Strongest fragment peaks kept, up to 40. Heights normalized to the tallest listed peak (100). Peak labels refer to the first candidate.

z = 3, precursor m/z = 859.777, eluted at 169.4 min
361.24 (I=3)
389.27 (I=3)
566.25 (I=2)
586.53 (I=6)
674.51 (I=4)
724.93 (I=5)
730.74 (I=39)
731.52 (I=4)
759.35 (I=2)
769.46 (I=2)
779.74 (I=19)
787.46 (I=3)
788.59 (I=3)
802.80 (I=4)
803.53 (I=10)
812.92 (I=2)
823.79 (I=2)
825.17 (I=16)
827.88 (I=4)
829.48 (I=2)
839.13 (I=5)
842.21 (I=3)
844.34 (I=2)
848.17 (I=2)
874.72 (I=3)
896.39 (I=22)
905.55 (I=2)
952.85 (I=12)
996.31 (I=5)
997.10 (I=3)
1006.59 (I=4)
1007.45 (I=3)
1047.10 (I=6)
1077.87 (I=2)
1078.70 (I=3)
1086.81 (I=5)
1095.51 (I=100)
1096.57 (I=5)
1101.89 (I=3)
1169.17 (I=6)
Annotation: 586.53 [y3 +PLK[TMT6plex]]; 896.39 [y13^2]; 1095.51 [y17^2]; 779.74 [y18^3 +F]; 389.27 [b4]; 674.51 [b7 +PTS]; 787.46 [b8 +I]; 874.72 [b9 +S]; 1101.89 [b20^2]; 769.46 [b8-H2O]; 730.74 [y17^3 or b14^2]; 952.85 [y14^2 or b17^2]
Suggested sequence: GIAFPTSISVNNC[Carbamidomethyl]VC[Carbamidomethyl]HFSPLK[TMT6plex]
Probability correct: 90%
Chemical formula: C112[13C]4H182N29[15N]O32S2 | Theoretical neutral mass: 2576.3082 Da | Matched intensity: 65% | Source protein: Proliferation-associated protein 2G4 (PA2G4, Q9UQ80) | Position in protein: 73-93 | Organism: Homo sapiens | Neutral mass: 2576.309 Da | Order not fixed by the main ion series: G1-A3, P5-S7, V10-S18, P19-L20

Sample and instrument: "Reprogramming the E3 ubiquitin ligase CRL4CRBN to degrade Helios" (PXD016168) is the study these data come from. The sample was obtained from Homo sapiens. The sample: run type: fraction series; strain: Jurkat; material: cells; health: T-cell acute lymphoblastic leukemia cell line; time: 4 hours; tmt channels: vehicle (DMSO) x3, ALV1 1 µM, ALV2 1 µM; fraction: 12. Digested with trypsin. Measured on Orbitrap Fusion Lumos (CID). Fragment m/z values are accurate only to about 0.5.